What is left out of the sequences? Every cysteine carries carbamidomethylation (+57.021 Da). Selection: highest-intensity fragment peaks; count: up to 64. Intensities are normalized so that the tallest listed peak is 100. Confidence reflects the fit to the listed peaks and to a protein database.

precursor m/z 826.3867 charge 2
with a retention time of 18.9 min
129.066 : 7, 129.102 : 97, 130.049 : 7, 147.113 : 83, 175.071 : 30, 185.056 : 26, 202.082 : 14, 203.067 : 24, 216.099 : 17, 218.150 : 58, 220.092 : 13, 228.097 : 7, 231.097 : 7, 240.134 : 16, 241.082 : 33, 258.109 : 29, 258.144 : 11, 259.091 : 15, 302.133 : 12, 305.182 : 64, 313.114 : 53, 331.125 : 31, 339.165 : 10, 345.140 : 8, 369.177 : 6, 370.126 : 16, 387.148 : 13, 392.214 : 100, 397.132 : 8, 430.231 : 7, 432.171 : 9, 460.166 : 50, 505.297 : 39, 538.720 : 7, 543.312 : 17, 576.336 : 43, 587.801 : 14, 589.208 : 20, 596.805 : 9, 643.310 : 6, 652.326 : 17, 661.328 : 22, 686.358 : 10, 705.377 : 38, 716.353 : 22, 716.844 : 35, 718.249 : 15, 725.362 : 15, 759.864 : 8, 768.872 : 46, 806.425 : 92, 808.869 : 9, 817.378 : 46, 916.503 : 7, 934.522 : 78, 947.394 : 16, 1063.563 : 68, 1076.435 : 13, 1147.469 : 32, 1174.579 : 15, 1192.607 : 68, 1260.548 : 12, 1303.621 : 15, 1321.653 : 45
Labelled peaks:
y1: 147.113
y2: 218.150
y3: 305.182
y4: 392.214
y5: 505.297
y6: 576.336
y7: 705.377
y8: 806.425
y9: 934.522
y10: 1063.563
y11: 1192.607
y11²⁺: 596.805
y12: 1321.653
y12²⁺: 661.328
y13²⁺: 725.362
y14²⁺: 768.872
b2: 203.067
b3: 331.125
b4: 460.166
b5: 589.208
b6: 718.249
b8: 947.394
b9: 1076.435
b9²⁺: 538.720
b10: 1147.469
b11: 1260.548
y1-H2O: 129.102
y9-H2O: 916.503
y11-H2O²⁺: 587.801
y12-H2O²⁺: 652.326
y13-H2O²⁺: 716.353
y13-NH3²⁺: 716.844
y14-H2O²⁺: 759.864
b2-H2O: 185.056
b3-H2O: 313.114
a2: 175.071
a4: 432.171
p-H2O²⁺: 817.378
int. SQ: 216.099
int. TE: 231.097
int. EK-H2O: 240.134
int. EE-H2O: 241.082
int. QE: 258.109
int. EK: 258.144
int. EE: 259.091
int. TEA: 302.133
int. SQE: 345.140
int. QEE: 387.148
int. KTEA: 430.231
Candidate sequences: {"DSQEEEKTEALSSAK": 0.99}
Modified residues: none; Formula: C66H110N18O31; Monoisotopic mass: 1650.7584 Da; Precursor mass error: +0.2 ppm; Source protein: Gelsolin (GSN, A0A8I3P0N3); Protein positions: 803-817; Neutral mass: 1650.759 Da

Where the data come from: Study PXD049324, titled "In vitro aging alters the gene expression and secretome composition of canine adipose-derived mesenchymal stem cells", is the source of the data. The biological material was derived from Canis lupus familiaris. Sample details: strain: adipose-derived mesenchymal stem cells; material: secretome (conditioned culture medium); health: healthy donor; medium: serum-free DMEM low glucose, 48 h; extract: TCA/deoxycholate protein precipitation, trypsin digest. Digestion protease: trypsin. Instrument = Q Exactive Plus.